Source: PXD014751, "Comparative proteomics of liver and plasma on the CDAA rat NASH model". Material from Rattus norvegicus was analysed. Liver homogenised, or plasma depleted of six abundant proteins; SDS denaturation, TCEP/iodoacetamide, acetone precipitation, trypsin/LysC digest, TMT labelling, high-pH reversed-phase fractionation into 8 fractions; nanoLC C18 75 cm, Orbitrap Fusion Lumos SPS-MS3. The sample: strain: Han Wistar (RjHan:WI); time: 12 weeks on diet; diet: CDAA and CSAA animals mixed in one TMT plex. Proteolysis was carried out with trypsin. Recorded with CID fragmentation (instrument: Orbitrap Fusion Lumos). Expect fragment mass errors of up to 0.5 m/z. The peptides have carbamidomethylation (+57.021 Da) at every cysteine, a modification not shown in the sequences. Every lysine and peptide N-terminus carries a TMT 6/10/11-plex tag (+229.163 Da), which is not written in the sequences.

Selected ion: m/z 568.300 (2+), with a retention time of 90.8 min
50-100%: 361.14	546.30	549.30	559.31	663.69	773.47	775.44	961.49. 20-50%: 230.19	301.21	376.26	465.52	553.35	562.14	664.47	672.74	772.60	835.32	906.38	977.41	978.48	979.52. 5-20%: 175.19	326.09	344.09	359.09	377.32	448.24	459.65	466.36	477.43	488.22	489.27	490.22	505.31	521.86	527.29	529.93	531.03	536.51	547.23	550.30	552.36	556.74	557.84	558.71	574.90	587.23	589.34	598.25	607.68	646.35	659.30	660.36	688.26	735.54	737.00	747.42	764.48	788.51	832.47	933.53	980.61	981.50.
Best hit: AFTPEGER (confident, 99%)
Modified residues: only the fixed ones; Molecular formula: C47[13C]4H79N12[15N]O16; Theoretical neutral mass: 1134.5872 Da; Share of listed intensity explained: 39%; Backbone bonds with an ion: 7 of 7; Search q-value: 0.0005; Taxon: Rattus norvegicus; Neutral mass: 1134.585 Da; Order not shown by the fragments: none
Identified fragments: y1 (175.19); y3 (361.14); y4 (490.22); y5 (587.23); y6 (688.26); y7 (835.32); b1 (301.21); b2 (448.24); b3 (549.30); b4 (646.35); b5 (775.44); b6 (832.47); b7 (961.49); a5 (747.42); prec-H2O++ (559.31); b3 isotope (550.30)